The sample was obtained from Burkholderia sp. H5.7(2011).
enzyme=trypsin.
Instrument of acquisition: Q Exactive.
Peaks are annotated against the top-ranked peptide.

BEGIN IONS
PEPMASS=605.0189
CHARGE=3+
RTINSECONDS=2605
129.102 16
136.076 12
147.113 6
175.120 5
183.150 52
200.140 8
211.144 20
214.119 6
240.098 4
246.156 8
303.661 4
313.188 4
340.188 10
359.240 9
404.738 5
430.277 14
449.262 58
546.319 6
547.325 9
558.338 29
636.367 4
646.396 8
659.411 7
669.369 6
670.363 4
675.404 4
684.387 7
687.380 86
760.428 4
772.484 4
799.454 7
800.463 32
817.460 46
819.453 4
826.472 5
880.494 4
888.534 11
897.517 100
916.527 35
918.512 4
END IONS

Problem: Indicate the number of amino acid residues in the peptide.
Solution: The peptide is 18 residues long.

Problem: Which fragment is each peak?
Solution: 246.156 y2 +RA | 359.240 y3 +L | 430.277 y4 +A | 558.338 y5 +Q | 687.380 y6 +E | 800.463 y7 +I | 897.517 y8 +P | 449.262 y8++ | 547.325 b5 | 646.396 b6 +V | 817.460 b9 +GGG | 916.527 b10 +V | 669.369 y6-H2O | 880.494 y8-NH3 | 799.454 b9-H2O | 888.534 a10 | 183.150 int(PI-CO) | 211.144 int(PI) | 214.119 int(VGG) | 313.188 int(QAL) | 340.188 int(PIE)

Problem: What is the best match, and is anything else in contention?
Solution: KTIGFVGGGVPIEQALRA
ID confidence: 99%

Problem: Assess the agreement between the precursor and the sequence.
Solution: The error is +5.0 ppm relative to the theoretical m/z of 605.0159.

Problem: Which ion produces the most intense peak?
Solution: The ion y8 gives the peak at m/z 897.517; it corresponds to the last 8 residues (PIEQALRA), charge 1+.

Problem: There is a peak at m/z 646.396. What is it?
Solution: m/z 646.396 is assigned as b6, that is, the first 6 residues (KTIGFV), charge 1+.

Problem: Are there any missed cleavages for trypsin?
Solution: n = 2; after K1 and R17.